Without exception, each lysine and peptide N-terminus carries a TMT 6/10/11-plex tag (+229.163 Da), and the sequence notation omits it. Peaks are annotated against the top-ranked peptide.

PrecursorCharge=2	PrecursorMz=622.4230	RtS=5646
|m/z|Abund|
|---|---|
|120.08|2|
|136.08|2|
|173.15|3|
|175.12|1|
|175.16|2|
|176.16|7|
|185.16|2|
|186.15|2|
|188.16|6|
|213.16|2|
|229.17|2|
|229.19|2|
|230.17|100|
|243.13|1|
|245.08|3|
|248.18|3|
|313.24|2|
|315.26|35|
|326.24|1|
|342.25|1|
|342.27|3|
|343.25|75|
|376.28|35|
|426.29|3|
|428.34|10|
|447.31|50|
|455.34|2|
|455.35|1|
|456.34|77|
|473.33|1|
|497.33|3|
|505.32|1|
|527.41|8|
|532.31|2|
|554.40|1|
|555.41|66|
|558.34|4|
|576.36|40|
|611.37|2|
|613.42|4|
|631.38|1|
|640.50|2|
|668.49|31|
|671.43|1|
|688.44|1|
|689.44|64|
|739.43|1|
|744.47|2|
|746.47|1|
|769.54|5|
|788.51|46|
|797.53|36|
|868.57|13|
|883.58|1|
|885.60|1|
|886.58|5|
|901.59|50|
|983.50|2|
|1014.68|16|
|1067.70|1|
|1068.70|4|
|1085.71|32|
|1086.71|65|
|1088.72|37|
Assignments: 185.16 = int LV-CO | 213.16 = int LV | 230.17 = cleaved tag | 243.13 = int LE | 315.26 = a1 | 326.24 = int LVL | 343.25 = b1 | 376.28 = y1 | 428.34 = a2 | 447.31 = y2 | 456.34 = b2 | 527.41 = a3 | 555.41 = b3 | 558.34 = y3-H2O | 576.36 = y3 | 613.42 = p-H2O^2 | 640.50 = a4 | 668.49 = b4 | 671.43 = y4-H2O | 689.44 = y4 | 769.54 = a5 | 788.51 = y5 | 797.53 = b5 | 868.57 = b6 | 883.58 = y6-H2O | 901.59 = y6
Candidate: LLVLEAK, near certain, 99%
Modified residues: only the fixed ones
Theoretical neutral mass: 1242.8317 Da
Precursor mass error: -0.2 ppm
Matched intensity: 77%
Bond coverage: 6 of 6
Protein match: Protein BCCIP homolog (CG9286, Q9VFR0)
Protein positions: 275-281
Stretches of unproven order: none

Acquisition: The specimen is from Drosophila melanogaster. Conditions of this sample: run type: fraction series; strain: w1118; material: thorax (skeletal muscle), male; mixed conditions: age 1 week and 8 weeks; fraction: 12. Cleavage enzyme: trypsin. Recorded with HCD fragmentation (instrument: Orbitrap Fusion).